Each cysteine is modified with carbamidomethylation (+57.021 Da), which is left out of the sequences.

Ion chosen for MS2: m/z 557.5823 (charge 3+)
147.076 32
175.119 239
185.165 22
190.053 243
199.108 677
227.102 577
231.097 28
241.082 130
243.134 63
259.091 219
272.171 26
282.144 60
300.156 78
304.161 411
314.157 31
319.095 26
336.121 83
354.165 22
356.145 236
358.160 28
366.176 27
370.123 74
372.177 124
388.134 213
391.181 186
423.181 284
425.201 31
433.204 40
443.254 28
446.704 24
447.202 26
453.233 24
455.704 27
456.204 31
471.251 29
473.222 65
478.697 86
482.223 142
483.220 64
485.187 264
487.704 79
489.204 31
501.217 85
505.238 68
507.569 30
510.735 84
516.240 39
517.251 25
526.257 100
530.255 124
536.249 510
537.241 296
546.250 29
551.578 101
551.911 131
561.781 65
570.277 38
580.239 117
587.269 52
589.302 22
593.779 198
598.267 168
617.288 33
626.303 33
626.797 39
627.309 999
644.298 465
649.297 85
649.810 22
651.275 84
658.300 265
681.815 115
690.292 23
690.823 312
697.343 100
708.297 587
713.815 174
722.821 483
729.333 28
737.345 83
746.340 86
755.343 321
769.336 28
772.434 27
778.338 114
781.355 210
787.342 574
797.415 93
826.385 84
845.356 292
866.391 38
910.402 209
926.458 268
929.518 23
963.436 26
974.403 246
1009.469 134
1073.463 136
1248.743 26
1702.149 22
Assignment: PEEEIVEHGAM[+15.9949]EER
Confidence: 0.99
Other possibilities: none
Chemical formula: C68H107N19O28S; Calculated mass: 1669.7254 Da; Mass error: -0.2 ppm; Protein match: Sperm-associated antigen 5 (SPAG5, Q96R06); Protein positions: 265-278; Neutral mass: 1669.725 Da; Residues whose order the peaks leave open: none
Explained peaks:
y_1 +R	175.12
y_2 +E	304.16
y_3 +E	433.20
y_4 +M[+15.9949]	580.24
y_5 +A	651.28
y_6 +G	708.30
y_7 +H	845.36
y_7^2	423.18
y_8 +E	974.40
y_8^2	487.70
y_9 +V	1073.46
y_9^2	537.24
y_10^2 +I	593.78
y_11^2 +E	658.30
y_12^2 +E	722.82
y_13^2 +E	787.34
b_2 +PE	227.10
b_3 +E	356.15
b_4 +E	485.19
b_5 +I	598.27
b_6 +V	697.34
b_7 +E	826.39
b_8 +H	963.44
b_8^2	482.22
b_9^2 +G	510.74
b_10^2 +A	546.25
y_4-CH4SO	516.24
y_6-CH4SO	644.30
y_6-H2O	690.29
y_7-CH4SO	781.36
y_7-CH4SO^2	391.18
y_8-CH4SO	910.40
y_8-CH4SO^2	455.70
y_8-H2O^2	478.70
y_9-CH4SO	1009.47
y_9-CH4SO^2	505.24
y_10-CH4SO^2	561.78
y_11-CH4SO^2	626.30
y_11-H2O^2	649.30
y_12-CH4SO^2	690.82
y_12-H2O^2	713.82
y_13-CH4SO^2	755.34
y_13-H2O^2	778.34
b_8-H2O^2	473.22
a_2	199.11
a_5	570.28
precursor-CH4SO^3	536.25
precursor-H2O^3	551.58
precursor-NH3^3	551.91
internal EE-CO	231.10
internal EE-H2O	241.08
internal EI	243.13
internal EE	259.09
internal EEI-H2O	354.17
internal VEH	366.18
internal EEE-H2O	370.12
internal EEI	372.18
internal EEE	388.13
internal EEEI	501.22
y_8-CH4SO^2 iso1	456.20

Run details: The sample was obtained from Homo sapiens. Fragmentation type: HCD.